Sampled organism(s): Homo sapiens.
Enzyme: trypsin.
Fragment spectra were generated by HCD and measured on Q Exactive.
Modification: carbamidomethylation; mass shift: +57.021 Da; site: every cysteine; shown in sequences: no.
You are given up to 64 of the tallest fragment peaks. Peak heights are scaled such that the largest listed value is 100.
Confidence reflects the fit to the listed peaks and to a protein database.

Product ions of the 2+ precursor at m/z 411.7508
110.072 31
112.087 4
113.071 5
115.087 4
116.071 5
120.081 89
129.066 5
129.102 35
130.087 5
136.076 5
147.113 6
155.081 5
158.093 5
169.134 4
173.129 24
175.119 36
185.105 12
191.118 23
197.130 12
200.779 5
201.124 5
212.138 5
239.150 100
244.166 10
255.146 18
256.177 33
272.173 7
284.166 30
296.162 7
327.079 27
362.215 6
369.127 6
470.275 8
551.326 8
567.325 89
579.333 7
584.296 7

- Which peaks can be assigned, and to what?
  175.12	y_1 +R
272.17	y_2 +P
470.28	y_4 +PT
567.33	y_5 +P
284.17	y_5^2
362.22	y_6^2 +R
256.18	b_2 +VR
551.33	b_5 +PPT
158.09	y_1-NH3
255.15	y_2-NH3
239.15	b_2-NH3
296.16	internal PPT
112.09	imm(R-NH3)

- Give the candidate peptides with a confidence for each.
  VRPPTPR (prob. 98%)

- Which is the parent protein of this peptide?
  Kinesin-like protein KIF18B (KIF18B, Q86Y91), residues 14 to 20.